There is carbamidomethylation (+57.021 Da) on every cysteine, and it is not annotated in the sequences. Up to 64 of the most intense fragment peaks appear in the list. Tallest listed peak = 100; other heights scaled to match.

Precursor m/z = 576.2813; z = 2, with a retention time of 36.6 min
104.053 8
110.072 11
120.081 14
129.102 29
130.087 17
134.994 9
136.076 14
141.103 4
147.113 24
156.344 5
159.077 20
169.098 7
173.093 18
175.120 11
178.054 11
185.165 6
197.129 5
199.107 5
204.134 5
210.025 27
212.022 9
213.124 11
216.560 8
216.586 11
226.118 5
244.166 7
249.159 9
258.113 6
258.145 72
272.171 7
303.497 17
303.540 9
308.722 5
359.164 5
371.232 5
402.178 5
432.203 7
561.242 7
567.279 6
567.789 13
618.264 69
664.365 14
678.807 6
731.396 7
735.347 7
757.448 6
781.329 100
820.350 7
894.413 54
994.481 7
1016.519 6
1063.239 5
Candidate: not identified
Measured neutral mass: 1150.548 Da

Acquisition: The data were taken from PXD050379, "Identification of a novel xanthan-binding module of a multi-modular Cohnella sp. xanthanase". Species of origin: Cohnella sp. Recorded for this sample: strain: 56 VKM B-36720; genome: JAZDQE000000000; material: culture supernatant (secretome); extract: in-gel tryptic digest. Protease used: trypsin. For these measurements the instrument was Q Exactive HF and fragmentation was done by HCD.